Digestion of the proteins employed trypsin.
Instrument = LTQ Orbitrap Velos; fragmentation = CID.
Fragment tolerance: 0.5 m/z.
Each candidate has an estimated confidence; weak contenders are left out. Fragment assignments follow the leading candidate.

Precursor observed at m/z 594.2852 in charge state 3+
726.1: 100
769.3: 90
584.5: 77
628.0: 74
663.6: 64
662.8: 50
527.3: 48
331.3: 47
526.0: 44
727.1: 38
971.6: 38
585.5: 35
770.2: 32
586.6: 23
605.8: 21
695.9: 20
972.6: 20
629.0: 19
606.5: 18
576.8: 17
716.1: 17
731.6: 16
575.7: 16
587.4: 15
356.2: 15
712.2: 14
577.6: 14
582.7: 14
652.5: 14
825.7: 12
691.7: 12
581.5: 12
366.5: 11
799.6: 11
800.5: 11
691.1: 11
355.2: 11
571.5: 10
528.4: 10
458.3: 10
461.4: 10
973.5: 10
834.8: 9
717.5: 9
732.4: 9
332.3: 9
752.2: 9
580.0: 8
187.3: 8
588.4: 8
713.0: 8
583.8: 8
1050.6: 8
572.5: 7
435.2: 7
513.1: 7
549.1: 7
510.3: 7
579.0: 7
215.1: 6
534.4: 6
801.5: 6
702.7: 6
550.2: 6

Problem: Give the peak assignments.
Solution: {"331.3": "y(3)", "527.3": "y(5)", "584.5": "y(6)", "731.6": "y(7)", "366.5": "y(7)²⁺", "752.2": "y(13)²⁺", "825.7": "y(14)²⁺", "435.2": "b(3)", "663.6": "b(5)", "461.4": "b(7)²⁺", "1050.6": "b(8)", "526.0": "b(8)²⁺", "628.0": "b(10)²⁺", "726.1": "b(12)²⁺", "510.3": "y(5)-NH3", "528.4": "y(5) 13C", "585.5": "y(6) 13C", "732.4": "y(7) 13C"}

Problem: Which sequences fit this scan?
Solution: MFRPMEEEFGPVPSK [high]